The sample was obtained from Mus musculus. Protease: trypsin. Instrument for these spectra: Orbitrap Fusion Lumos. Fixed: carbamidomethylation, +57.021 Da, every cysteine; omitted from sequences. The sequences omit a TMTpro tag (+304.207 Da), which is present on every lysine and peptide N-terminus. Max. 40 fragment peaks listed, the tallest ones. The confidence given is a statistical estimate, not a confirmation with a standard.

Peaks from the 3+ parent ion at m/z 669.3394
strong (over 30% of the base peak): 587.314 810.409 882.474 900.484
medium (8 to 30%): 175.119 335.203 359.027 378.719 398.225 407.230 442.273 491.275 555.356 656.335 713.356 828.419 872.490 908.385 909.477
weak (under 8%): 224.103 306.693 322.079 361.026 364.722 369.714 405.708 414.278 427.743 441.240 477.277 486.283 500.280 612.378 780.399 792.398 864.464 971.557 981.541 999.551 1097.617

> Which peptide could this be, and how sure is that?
{"HLGGSGSVVPGS(+79.97)PSLDR": "98%"}

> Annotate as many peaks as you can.
175.12 y1 +R, 587.31 y5, 908.39 y8 +PGS(+79.97), 442.27 b1 +H, 555.36 b2 +L, 612.38 b3 +G, 306.69 b3²⁺, 335.20 b4²⁺ +G, 378.72 b5²⁺ +S, 407.23 b6²⁺ +G, 900.48 b7 +S, 999.55 b8 +V, 500.28 b8²⁺, 656.34 y6-H3PO4, 713.36 y7-H3PO4, 810.41 y8-H3PO4, 405.71 y8-H3PO4²⁺, 909.48 y9-H3PO4, 369.71 b5-H2O²⁺, 398.23 b6-H2O²⁺, 882.47 b7-H2O, 981.54 b8-H2O, 491.28 b8-H2O²⁺, 414.28 a1, 872.49 a7, 971.56 a8, 322.08 internal PGS(+79.97)

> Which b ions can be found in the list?
b1, b2, b3, b4, b5, b6, b7 and b8.